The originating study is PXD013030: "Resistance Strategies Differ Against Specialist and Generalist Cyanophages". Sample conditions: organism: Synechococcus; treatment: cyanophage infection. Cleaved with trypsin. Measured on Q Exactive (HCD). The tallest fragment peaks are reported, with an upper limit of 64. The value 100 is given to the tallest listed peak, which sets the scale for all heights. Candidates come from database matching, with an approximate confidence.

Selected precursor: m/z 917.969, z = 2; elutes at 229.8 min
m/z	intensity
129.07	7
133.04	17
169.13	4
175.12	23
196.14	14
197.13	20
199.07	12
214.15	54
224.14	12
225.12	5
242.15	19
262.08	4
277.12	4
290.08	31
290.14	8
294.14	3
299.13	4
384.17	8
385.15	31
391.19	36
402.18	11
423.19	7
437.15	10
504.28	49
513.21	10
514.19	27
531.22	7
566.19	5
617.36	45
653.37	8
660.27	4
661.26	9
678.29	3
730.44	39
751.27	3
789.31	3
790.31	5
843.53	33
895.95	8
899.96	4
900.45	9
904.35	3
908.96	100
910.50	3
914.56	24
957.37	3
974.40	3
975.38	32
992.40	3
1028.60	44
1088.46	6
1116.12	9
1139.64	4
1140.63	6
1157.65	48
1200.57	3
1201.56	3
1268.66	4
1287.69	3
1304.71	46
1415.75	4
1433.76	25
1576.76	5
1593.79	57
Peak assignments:
ion	m/z
y1 +R	175.12
y2 +D	290.14
y3 +T	391.19
y4 +L	504.28
y5 +L	617.36
y6 +L	730.44
y7 +L	843.53
y8 +A	914.56
y9 +N	1028.60
y10 +E	1157.65
y11 +F	1304.71
y12 +E	1433.76
y13 +C(+57.02)	1593.79
b2 +QI	242.15
b3 +C(+57.02)	402.18
b4 +E	531.22
b5 +F	678.29
b8 +ENA	992.40
y10-H2O	1139.64
y10-NH3	1140.63
y11-NH3	1287.69
y12-H2O	1415.75
y13-NH3	1576.76
b2-H2O	224.14
b2-NH3	225.12
b3-H2O	384.17
b3-NH3	385.15
b4-H2O	513.21
b4-NH3	514.19
b5-H2O	660.27
b5-NH3	661.26
b6-NH3	790.31
b7-NH3	904.35
b8-H2O	974.40
b8-NH3	975.38
b9-NH3	1088.46
b10-H2O	1200.57
b10-NH3	1201.56
a2	214.15
precursor-H2O 2+	908.96
internal-C(+57.02)E-CO	262.08
internal-EF	277.12
internal-C(+57.02)E	290.08
internal-C(+57.02)EF	437.15
internal-C(+57.02)EFE	566.19
immonium C(cam)	133.04
Matches:
- QIC(+57.02)EFENALLLLTDR 99%
Modified residues: carbamidomethylation on C3; Elemental formula: C80H131N21O26S; Calculated mass: 1833.9295 Da; Backbone bonds with an ion: 13 of 14; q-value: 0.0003; Precursor neutral mass: 1833.923 Da